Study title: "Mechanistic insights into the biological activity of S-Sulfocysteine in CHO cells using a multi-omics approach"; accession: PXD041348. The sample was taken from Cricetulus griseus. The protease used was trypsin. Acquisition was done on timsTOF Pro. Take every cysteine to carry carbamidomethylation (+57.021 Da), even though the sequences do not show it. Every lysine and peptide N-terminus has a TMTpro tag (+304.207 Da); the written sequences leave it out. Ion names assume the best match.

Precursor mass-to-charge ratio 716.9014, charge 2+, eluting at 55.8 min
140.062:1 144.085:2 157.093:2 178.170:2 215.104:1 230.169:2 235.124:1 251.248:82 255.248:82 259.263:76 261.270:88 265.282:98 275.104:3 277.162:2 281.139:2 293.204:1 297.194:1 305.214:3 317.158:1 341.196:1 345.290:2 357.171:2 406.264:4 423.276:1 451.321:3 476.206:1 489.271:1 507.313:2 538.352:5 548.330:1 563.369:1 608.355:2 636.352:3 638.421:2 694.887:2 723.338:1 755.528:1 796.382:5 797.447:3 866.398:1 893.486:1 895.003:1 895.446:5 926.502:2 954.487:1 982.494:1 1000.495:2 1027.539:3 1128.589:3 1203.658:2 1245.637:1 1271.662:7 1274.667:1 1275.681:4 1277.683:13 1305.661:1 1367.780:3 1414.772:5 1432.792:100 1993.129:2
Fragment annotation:
451.321  y1
538.352  y2
797.447  y4
926.502  y5
1027.539  y6
406.264  b1
507.313  b2
636.352  b3
796.382  b4
895.446  b5
982.494  b6
608.355  a3
954.487  a6
1432.792  p
305.214  intact tag
Hits:
1. TTECVSK (confidence 0.90)
PTMs: only the fixed ones
Chemical formula: C48[13C]14H107N11[15N]4O20S
Calculated monoisotopic mass: 1431.7889 Da
Bonds covered: 6 of 6
Protein match: Replication termination factor 2 (Rtf2, G3HBL4)
Organism: Cricetulus griseus